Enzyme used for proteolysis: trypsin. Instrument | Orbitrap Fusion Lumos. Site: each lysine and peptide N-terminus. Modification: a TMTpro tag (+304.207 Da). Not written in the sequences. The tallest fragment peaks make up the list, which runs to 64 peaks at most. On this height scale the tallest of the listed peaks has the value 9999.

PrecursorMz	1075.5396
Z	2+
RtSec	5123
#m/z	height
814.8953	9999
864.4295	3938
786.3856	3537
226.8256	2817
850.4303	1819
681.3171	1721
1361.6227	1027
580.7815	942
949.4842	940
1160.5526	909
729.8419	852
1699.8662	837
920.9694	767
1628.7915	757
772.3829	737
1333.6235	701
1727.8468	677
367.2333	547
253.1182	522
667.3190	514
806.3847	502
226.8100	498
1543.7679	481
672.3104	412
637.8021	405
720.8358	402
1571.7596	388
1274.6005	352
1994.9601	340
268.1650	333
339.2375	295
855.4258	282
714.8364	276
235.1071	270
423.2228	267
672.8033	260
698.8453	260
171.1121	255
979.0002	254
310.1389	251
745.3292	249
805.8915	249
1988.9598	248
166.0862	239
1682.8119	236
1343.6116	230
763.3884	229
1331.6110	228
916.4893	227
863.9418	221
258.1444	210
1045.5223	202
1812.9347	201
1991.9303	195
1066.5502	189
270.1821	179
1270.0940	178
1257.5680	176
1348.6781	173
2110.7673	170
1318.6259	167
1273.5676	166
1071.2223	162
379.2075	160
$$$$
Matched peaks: {"y1 +F": 166.0862, "y2 +S": 253.1182, "y3 +G": 310.1389, "y4 +I": 423.2228, "y15": 1682.8119, "b4": 916.4893, "b5 +E": 1045.5223, "b6 +D": 1160.5526, "b7 +N": 1274.6005, "b8 +S": 1361.6227, "b8²⁺": 681.3171, "b9²⁺ +P": 729.8419, "b10 +L": 1571.7596, "b10²⁺": 786.3856, "b11 +G": 1628.7915, "b11²⁺": 814.8953, "b12 +V": 1727.8468, "b12²⁺": 864.4295, "b13²⁺ +I": 920.9694, "b14²⁺ +G": 949.4842, "y2-H2O": 235.1071, "b7-NH3": 1257.5680, "b8-H2O": 1343.6116, "b8-H2O²⁺": 672.3104, "b8-NH3²⁺": 672.8033, "b9-H2O²⁺": 720.8358, "b11-H2O²⁺": 805.8915, "b11-NH3²⁺": 806.3847, "b12-H2O²⁺": 855.4258, "a8": 1333.6235, "a10": 1543.7679, "a12": 1699.8662, "internal LG": 171.1121, "internal IGS": 258.1444, "internal PLG": 268.1650, "internal LGV": 270.1821, "internal PLGV": 367.2333}
First choice: YRYEEDNSPLGVIGSF (confidence 0.99)
Precursor mass error: -0.3 ppm | Share of listed intensity explained: 74% | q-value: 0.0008 | Observed mass: 2149.065 Da | Specificity: one end was not made by the enzyme